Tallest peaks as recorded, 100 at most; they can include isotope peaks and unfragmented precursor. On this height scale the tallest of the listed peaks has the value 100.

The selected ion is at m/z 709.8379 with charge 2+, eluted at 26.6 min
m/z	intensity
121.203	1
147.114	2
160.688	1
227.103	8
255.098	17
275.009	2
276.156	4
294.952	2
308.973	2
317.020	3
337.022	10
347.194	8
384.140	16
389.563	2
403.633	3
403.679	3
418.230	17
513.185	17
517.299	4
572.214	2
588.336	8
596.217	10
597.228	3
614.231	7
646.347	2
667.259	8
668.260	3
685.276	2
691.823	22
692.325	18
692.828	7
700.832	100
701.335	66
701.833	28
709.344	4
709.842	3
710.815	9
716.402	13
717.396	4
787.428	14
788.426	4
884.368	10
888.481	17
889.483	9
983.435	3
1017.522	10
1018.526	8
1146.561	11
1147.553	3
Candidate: (ac)-TEEETAQAVAAEK
Match confidence: 0.99
PTMs: acetylation on the N-terminus | Molecular formula: C58H95N15O26 | Theoretical neutral mass: 1417.6573 Da | Intensity explained: 75% | Cleavages seen: 11 of 12 | Protein: PiggyBac transposable element-derived protein 1 (PGBD1, Q96JS3) | Organism: Homo sapiens | Measured neutral mass: 1417.661 Da | Order taken from the database: T1-E2
Annotation: 147.11 (y1), 276.16 (y2), 347.19 (y3), 418.23 (y4), 517.30 (y5), 588.34 (y6), 716.40 (y7), 787.43 (y8), 888.48 (y9), 1017.52 (y10), 1146.56 (y11), 255.10 (b2-H2O), 384.14 (b3-H2O), 513.19 (b4-H2O), 614.23 (b5-H2O), 884.37 (b8-H2O), 983.44 (b9-H2O), 700.83 (prec-H2O^2+), 709.84 (prec^2+), 701.34 (prec-H2O^2+ M+1), 701.83 (prec-H2O^2+ M+2), 788.43 (y8 M+1), 889.48 (y9 M+1), 1018.53 (y10 M+1)

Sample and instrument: The sample under study is from Homo sapiens. The peptides result from digestion with trypsin. Fragmentation | HCD.